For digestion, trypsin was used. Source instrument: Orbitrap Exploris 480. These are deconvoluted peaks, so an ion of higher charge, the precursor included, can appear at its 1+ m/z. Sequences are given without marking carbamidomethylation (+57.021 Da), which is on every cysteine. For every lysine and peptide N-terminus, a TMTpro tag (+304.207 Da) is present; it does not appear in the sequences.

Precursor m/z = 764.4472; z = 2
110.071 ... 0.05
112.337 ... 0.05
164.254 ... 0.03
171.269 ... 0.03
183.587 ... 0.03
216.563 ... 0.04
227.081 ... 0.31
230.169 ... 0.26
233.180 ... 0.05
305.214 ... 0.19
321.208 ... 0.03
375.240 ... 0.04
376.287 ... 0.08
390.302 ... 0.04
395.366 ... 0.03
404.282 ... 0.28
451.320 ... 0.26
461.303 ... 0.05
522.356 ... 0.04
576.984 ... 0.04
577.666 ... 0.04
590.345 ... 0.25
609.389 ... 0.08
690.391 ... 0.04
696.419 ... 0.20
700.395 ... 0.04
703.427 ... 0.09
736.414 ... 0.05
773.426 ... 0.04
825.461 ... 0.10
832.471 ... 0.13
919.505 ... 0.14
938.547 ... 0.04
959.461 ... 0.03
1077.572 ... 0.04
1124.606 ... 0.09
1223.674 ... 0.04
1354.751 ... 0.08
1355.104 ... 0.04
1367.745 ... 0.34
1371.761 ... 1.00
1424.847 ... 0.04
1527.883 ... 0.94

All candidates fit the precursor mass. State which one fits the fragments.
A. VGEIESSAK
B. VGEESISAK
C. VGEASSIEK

A.

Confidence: very high, 99%
Annotated peaks: cleaved tag 305.214 | a1+ 376.287 | b1+ 404.282 | y1+ 451.320 | b2+ 461.303 | y2+ 522.356 | b3+ 590.345 | y3+ 609.389 | y4+ 696.419 | b4+ 703.427 | y5+ 825.461 | b5+ 832.471 | b6+ 919.505 | y6+ 938.547 | b8+ 1077.572 | y8+ 1124.606 | parent+ 1527.883